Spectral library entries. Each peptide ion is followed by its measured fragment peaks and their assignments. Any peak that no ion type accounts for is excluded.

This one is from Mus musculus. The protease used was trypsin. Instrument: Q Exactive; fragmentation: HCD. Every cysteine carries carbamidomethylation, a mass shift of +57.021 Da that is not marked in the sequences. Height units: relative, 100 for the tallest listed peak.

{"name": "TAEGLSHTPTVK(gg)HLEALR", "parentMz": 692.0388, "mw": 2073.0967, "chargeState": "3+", "mz": [145.097,155.081,159.076,173.092,175.119,187.071,225.098,239.113,258.108,326.145,359.157,359.238,369.717,488.281,490.784,591.663,601.368,634.675,639.369,658.354,686.032,689.890,737.382,738.427,758.423,801.938,886.979,942.509,951.518,980.562,1277.727], "intensity": [100,8,17,67,37,13,19,17,11,11,14,18,16,19,15,40,59,39,47,37,33,65,17,75,19,45,36,18,67,35,87], "label": ["a_2","b_2-H2O","internal-EG-CO","b_2","y_1","internal-EG","internal-SH","internal-HT","internal-AEG","internal-SHT","b_4","y_3","y_6++","y_4","y_7++","y_15+++","y_5","y_16+++","y_10++","y_17+++","prec-H2O+++","y_11++","b_13++","y_6","y_12++","y_13++","y_15++","y_16-H2O++","y_16++","y_7","y_10"]}
Conf.: very strong

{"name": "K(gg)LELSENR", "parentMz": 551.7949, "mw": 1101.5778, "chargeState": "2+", "mz": [84.045,86.097,87.056,102.055,175.119,272.132,289.160,328.233,356.227,418.204,485.273,505.234,542.789,618.317,729.348,747.361,860.446], "intensity": [3,14,4,13,7,3,17,22,17,7,14,25,8,33,6,100,35], "label": ["imm. E-H2O","imm. L/I","imm. N","imm. E","y_1","y_2-NH3","y_2","a_2","b_2","y_3","b_3","y_4","prec-H2O++","y_5","y_6-H2O","y_6","y_7"]}
Conf.: very strong

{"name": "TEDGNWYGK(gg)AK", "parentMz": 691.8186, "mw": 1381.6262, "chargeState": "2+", "mz": [129.102,130.086,136.076,147.113,159.092,203.103,218.149,231.097,287.098,346.123,460.286,463.230,500.163,517.189,517.311,680.373,866.448,1037.508,1152.540], "intensity": [11,10,6,17,18,100,34,65,8,9,30,8,6,11,78,79,40,27,65], "label": ["y_1-H2O","y_1-NH3","imm. Y","y_1","imm. W","a_2","y_2","b_2","internal-DGN","b_3","y_3","internal-YGK(gg)","b_5-NH3","b_5","y_4","y_5","y_6","y_8","y_9"]}
Conf.: very strong

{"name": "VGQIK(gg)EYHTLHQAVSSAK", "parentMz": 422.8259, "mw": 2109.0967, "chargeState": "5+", "mz": [147.113,201.123,285.156,336.687,357.187,392.214,491.287,521.285,562.320,571.634,571.964,690.381,726.867,735.872,827.441], "intensity": [95,38,17,32,16,100,56,16,58,19,33,17,15,18,17], "label": ["y_1","y_2-NH3","b_3","y_7-H2O++","b_8+++","y_4","y_5","y_10++","y_6","y_14+++","y_14+++ isotope","y_7","y_13-H2O++","y_13++","y_8"]}
Conf.: very strong